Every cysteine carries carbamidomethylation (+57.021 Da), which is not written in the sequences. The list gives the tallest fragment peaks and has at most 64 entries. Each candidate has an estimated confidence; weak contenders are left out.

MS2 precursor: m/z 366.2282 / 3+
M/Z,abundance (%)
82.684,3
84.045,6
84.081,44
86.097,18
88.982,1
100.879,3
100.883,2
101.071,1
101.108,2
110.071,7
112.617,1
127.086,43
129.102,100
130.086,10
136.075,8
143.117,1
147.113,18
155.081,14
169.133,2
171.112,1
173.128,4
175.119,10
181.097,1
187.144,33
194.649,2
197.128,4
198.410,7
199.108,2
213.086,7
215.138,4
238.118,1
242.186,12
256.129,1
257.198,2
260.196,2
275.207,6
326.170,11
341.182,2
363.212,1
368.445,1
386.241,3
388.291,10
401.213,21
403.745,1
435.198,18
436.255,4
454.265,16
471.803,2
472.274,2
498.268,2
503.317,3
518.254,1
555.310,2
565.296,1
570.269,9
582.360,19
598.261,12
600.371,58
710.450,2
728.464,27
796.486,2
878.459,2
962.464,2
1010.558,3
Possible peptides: {"GPTIKPDLKK": "99%"}
Modifications: none; Elemental formula: C50H89N13O14; Calculated mass: 1095.6652 Da; Error: -2.2 ppm; Intensity explained: 66%; Backbone bonds with an ion: 8 of 9; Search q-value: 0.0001; Measured neutral mass: 1095.663 Da; Residues whose order the peaks leave open: G1-P2
Fragment matches:
| m/z | ion |
|---|---|
| 84.08 | immonium K-NH3 |
| 86.10 | immonium L/I |
| 101.11 | immonium K |
| 127.09 | a2 |
| 129.10 | y1-H2O |
| 130.09 | y1-NH3 |
| 147.11 | y1 |
| 155.08 | b2 |
| 194.65 | y3++ |
| 238.12 | b3-H2O |
| 256.13 | b3 |
| 257.20 | y2-H2O |
| 275.21 | y2 |
| 326.17 | int PDL |
| 341.18 | int KPD |
| 388.29 | y3 |
| 454.27 | int IKPD |
| 471.80 | y8++ |
| 503.32 | y4 |
| 582.36 | y5-H2O |
| 600.37 | y5 |
| 710.45 | y6-H2O |
| 728.46 | y6 |

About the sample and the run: This one is from Schistosoma mansoni. The sample: material: esophageal fragment of adult worm; time: adult, 45 days after mouse infection. The peptides result from digestion with trypsin. Which instrument? Q Exactive HF.